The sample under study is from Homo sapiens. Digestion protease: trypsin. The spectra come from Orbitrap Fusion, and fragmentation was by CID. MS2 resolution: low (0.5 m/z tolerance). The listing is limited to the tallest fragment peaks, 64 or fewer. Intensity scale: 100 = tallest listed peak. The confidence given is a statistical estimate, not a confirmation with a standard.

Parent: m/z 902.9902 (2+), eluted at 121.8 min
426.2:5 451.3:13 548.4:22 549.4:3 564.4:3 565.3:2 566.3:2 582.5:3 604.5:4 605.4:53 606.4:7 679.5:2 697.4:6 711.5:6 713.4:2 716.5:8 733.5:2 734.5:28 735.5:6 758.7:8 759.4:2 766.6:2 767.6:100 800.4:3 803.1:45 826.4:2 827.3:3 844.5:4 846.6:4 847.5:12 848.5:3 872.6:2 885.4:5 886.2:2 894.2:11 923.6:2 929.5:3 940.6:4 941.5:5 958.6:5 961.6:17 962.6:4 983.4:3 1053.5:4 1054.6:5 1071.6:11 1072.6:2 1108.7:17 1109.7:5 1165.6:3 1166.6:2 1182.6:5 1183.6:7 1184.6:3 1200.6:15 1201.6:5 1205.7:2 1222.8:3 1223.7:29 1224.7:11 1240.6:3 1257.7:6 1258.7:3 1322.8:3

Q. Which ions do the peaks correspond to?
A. 451.3: y1, 548.4: y2, 605.4: y3, 734.5: y4, 847.5: y5, 961.6: y6, 1108.7: y7, 1223.7: y8, 1322.8: y9, 767.6: y11²⁺, 803.1: y12²⁺, 582.5: b6, 697.4: b7, 844.5: b8, 958.6: b9, 1071.6: b10, 1200.6: b11, 1257.7: b12, 716.5: y4-H2O, 1205.7: y8-H2O, 564.4: b6-H2O, 679.5: b7-H2O, 826.4: b8-H2O, 827.3: b8-NH3, 940.6: b9-H2O, 941.5: b9-NH3, 1053.5: b10-H2O, 1054.6: b10-NH3, 1182.6: b11-H2O, 1183.6: b11-NH3, 1240.6: b12-NH3, 894.2: prec-H2O²⁺, 549.4: y2 iso1, 606.4: y3 iso1, 735.5: y4 iso1, 848.5: y5 iso1, 962.6: y6 iso1, 1072.6: b10 iso1, 1109.7: y7 iso1, 1184.6: b11-NH3 iso1, 1201.6: b11 iso1, 1224.7: y8 iso1, 1258.7: b12 iso1

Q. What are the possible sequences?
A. ISAPNVDFNLEGPK[+304.2071]
Confidence: 0.99